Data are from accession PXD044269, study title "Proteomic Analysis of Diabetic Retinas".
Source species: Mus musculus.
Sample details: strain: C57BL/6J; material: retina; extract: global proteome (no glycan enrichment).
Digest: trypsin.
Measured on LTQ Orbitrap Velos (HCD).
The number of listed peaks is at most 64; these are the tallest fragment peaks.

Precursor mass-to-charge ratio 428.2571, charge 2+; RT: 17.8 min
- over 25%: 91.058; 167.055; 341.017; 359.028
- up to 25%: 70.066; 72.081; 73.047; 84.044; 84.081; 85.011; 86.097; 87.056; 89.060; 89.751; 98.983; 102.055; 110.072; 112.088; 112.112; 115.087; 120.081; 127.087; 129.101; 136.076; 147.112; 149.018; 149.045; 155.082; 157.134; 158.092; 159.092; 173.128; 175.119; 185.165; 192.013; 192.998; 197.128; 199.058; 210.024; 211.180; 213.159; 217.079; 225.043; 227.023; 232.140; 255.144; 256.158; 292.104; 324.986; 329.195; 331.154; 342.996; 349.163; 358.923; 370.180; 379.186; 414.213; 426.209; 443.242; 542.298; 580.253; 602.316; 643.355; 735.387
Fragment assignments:
- 70.066: P immonium
- 72.081: V immonium
- 86.097: L/I immonium
- 87.056: N immonium
- 112.088: R-NH3 immonium
- 158.092: y1-NH3+
- 175.119: y1+
- 185.165: a2+
- 213.159: b2+
- 255.144: y2-NH3+
- 329.195: y3+
- 426.209: y4-NH3+
- 443.242: y4+
- 542.298: y5+
- 643.355: y6+
Assignment: VLTVNGPR
Confidence in the match: leaning, 80%
Observed mass: 854.500 Da